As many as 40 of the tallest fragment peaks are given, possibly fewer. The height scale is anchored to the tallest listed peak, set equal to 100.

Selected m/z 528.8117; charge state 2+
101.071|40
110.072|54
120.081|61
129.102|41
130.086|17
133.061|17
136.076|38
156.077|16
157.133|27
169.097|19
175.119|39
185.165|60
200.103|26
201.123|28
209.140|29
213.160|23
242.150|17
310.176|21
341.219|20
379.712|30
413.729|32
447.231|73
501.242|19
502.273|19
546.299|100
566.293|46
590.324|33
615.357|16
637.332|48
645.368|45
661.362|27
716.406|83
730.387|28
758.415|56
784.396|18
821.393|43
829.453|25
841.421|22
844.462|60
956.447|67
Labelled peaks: {"175.119": "y1 +R", "447.231": "y5", "546.299": "y6 +V", "645.368": "y7 +V", "716.406": "y8 +A", "844.462": "y9 +Q", "213.160": "b2 +VL", "341.219": "b3 +Q", "413.729": "y9-H2O(2+)", "185.165": "a2", "101.071": "imm Q"}
Best hit: VLQAVVGGSAR
Estimated probability: 0.99
Alternatives: -
Molecular formula: C45H81N15O14; Error: +0.1 ppm; Bond coverage: 6 of 10; From protein: DUF5642 domain-containing protein (Rv0999, O05582); Residues: 191-201; Organism: Mycobacterium tuberculosis; Stretches of unproven order: V1-L2, G7-A10
Probably co-isolated: VDGFAGAQYK/2 at m/z 528.26, with y2 310.176, y5 566.293, y6 637.332, y7 784.396, y8 841.421, y9 956.447

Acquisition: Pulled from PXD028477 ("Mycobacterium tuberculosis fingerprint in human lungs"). Species in the dataset: Homo sapiens and Mycobacterium tuberculosis H37Rv. Sample details: material: exhaled breath condensate; extract: total protein, trypsin digest. The proteins underwent trypsin digestion. Note that the instrument was Q Exactive HF-X.